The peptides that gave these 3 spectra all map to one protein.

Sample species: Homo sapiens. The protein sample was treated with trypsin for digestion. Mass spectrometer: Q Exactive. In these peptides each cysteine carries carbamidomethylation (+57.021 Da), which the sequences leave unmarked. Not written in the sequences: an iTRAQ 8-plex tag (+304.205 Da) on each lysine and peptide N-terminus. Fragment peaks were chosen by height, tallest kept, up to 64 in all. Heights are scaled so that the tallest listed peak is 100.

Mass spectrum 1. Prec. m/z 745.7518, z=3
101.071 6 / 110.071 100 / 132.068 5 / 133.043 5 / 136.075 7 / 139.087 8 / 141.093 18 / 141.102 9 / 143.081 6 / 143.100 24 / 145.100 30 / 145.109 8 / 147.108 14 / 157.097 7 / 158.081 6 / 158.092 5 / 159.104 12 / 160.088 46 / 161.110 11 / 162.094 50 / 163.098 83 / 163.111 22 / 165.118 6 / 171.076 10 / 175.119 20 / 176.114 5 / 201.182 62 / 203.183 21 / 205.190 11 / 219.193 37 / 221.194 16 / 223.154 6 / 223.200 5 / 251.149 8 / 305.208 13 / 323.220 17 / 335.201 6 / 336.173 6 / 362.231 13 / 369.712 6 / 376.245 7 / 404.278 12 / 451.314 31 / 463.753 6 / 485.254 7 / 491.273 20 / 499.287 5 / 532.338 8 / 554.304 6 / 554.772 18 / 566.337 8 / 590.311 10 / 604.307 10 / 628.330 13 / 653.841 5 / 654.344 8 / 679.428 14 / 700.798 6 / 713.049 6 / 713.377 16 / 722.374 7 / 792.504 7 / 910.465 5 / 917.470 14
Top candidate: ADHHATNGVVHLIDK
Conf.: near certain, 99%
Other candidates: -
Explained peaks: imm(H) (110.071), y1 (451.314), b2 (491.273), b8(2+) (554.772), b11-H2O(2+) (713.377), y3 (679.428), intact tag (305.208), b3 (628.330), b9(2+) (604.307), y2 (566.337), b10(2+) M+1 (654.344), b11(2+) (722.374), y4 (792.504), b1 (376.245), b10(2+) (653.841)

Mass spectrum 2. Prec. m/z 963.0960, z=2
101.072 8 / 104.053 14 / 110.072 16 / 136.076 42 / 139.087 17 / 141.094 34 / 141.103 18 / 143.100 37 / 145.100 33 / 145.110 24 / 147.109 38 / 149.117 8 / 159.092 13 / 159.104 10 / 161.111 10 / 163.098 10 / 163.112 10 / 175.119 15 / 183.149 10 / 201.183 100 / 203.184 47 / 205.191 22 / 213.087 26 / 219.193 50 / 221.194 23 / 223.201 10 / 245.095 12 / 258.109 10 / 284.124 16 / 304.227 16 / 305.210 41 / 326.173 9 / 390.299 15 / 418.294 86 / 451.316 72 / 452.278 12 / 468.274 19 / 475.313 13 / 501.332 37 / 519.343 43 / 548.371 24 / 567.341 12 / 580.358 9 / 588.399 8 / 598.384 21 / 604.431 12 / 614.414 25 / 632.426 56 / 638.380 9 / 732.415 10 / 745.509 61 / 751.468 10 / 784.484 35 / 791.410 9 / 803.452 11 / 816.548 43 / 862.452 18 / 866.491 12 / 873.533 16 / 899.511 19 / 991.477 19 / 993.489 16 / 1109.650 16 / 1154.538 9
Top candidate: LTLLAPLN(+0.98)SVFK
Conf.: near certain, 99%
Other candidates: -
Explained peaks: b1 (418.294), y1 (451.316), b4 (745.509), b3 (632.426), b2 (519.343), b5 (816.548), intact tag (305.210), b2-H2O (501.332), y4 (784.484), b3-H2O (614.414), y2 (598.384), y5 (899.511), y7 (1109.650), a1 (390.299), a3 (604.431), y9-H2O(2+) (638.380)

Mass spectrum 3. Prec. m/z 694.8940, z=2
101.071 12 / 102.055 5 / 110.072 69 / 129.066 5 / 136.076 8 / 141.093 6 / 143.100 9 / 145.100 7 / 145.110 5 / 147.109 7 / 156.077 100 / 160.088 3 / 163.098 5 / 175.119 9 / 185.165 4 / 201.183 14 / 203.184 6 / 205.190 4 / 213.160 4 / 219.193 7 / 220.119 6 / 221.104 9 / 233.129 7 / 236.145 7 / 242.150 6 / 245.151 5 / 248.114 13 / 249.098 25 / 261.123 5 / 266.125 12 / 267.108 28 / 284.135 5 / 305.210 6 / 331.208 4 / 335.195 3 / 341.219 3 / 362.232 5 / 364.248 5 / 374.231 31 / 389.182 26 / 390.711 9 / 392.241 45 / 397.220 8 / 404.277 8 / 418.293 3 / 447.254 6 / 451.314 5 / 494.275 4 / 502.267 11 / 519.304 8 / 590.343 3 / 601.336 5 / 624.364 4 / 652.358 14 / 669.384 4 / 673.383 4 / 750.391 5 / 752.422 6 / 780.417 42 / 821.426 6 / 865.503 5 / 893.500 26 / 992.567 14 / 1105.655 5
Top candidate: SPYQLVLQH
Conf.: near certain, 99%
Other candidates: -
Explained peaks: y1 (156.077), imm(H) (110.072), b1 (392.241), b4 (780.417), y2-NH3 (267.108), internal-PYQ (389.182), b5 (893.500), b3 (652.358), b6 (992.567), y2-H2O (266.125), imm(Q) (101.071), internal-PYQL (502.267), imm(Y) (136.076), y3 (397.220), internal-PY-CO (233.129), intact tag (305.210), internal-QL (242.150), a4 (752.422), a5 (865.503), y2 (284.135), internal-PY (261.123), internal-PYQLV (601.336), a1 (364.248), b7 (1105.655), internal-LV (213.160), internal-LV-CO (185.165), a3 (624.364), internal-QLV (341.219)

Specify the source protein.
Transforming growth factor-beta-induced protein ig-h3 (TGFBI, Q15582).

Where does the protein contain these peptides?
SPYQLVLQH (28-36), ADHHATNGVVHLIDK (220-234), LTLLAPLNSVFK (410-421).

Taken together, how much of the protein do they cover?
They cover 36 of 683 residues (5%).